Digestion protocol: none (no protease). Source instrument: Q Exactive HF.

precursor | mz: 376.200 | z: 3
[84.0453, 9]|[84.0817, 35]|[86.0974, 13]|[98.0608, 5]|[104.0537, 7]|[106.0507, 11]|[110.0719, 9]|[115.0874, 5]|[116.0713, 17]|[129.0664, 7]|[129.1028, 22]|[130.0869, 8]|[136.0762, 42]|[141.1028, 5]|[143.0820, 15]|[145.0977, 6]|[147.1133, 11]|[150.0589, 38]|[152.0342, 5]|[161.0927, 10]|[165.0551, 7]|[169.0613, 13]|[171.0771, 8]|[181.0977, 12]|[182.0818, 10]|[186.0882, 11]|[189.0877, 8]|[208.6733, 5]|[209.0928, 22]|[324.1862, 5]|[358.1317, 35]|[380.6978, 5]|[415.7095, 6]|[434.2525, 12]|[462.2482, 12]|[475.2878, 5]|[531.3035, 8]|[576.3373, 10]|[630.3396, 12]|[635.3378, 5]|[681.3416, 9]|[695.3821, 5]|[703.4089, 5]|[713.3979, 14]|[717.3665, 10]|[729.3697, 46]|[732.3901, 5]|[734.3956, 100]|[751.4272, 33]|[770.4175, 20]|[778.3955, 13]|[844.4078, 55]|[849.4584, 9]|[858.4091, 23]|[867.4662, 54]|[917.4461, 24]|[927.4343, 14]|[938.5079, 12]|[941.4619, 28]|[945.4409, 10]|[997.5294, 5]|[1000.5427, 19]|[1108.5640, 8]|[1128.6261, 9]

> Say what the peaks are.
867.47  y8
84.08  imm K-NH3
129.10  y1-H2O
770.42  y7
713.40  y6
86.10  imm L/I
938.51  y9
147.11  y1
161.09  a2
576.34  y5
110.07  imm H
84.05  imm Q-NH3
849.46  y8-H2O
130.09  y1-NH3
171.08  b2-H2O
189.09  b2
695.38  y6-H2O
475.29  y4

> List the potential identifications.
STAPGHTSQLK
Probability correct: 0.99

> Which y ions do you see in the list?
y1, y4, y5, y6, y7, y8 and y9.

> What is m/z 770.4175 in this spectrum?
m/z 770.4175 corresponds to y7, i.e. the last 7 residues (GHTSQLK), charge 1+.

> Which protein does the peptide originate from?
TPR and ankyrin repeat-containing protein 1 (TRANK1, O15050), residues 626 to 636.

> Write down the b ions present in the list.
b2.